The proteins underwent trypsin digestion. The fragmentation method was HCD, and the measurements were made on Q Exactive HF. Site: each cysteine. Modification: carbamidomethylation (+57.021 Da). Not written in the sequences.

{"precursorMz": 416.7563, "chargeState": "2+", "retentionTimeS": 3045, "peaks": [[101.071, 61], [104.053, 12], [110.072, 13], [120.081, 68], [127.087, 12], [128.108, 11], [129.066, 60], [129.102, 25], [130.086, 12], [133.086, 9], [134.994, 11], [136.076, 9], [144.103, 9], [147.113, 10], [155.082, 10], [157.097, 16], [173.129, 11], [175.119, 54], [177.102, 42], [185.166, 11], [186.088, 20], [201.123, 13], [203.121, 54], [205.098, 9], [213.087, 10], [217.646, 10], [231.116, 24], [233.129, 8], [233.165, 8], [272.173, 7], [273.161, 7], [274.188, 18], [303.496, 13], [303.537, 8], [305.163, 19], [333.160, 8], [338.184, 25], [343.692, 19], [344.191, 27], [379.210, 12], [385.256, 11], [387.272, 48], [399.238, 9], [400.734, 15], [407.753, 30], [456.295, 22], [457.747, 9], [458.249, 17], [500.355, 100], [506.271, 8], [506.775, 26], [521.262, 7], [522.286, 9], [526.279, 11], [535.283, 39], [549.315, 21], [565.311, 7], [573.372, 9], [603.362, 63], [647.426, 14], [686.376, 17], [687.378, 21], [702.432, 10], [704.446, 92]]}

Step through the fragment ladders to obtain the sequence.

The precursor sits at m/z 416.7563 with charge 2+, so the neutral mass is 831.498 Da.

Series: y; read from: C-terminus; start: water plus a proton (19.018):
y1 175.119: +156.101 = R
y2 274.188: +99.069 = V
y3 387.272: +113.084 = L/I
y4 500.355: +113.083 = L/I
y5 647.426: +147.071 = F
y6 704.446: +57.020 = G
MH+ - last y ion: 128.06 = a gap that could be Q, or A + G

b ladder from the N-terminus, baseline proton = 1.007:
b? 129.066: +128.059 = a gap that could be Q, or A + G
b? 186.088: +57.022 = G
b? 333.160: +147.072 = F

These singly charged ions give only part of the sequence: [128.059]GFLLVR. Mass does not tell L from I, so L stands for either.

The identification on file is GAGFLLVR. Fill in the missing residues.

128.059: GA, 128.059 by calculation
The whole peptide comes to 831.497 Da, against 831.498 measured.

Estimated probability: 99%
Interpreted peaks:
ion	m/z
y1	175.119
y2	274.188
y3	387.272
y4	500.355
y5	647.426
y6	704.446
b2	129.066
b3	186.088
b4	333.160
a2	101.071
a4	305.163
p-H2O^2+	407.753
GF-CO internal	177.102
GF internal	205.098
immonium F	120.081
Probable co-eluting peptide: MVFAIPR [z=2] - b2 231.116, y2 272.173, y3 385.256, y4 456.295, y5 603.362, y6 702.432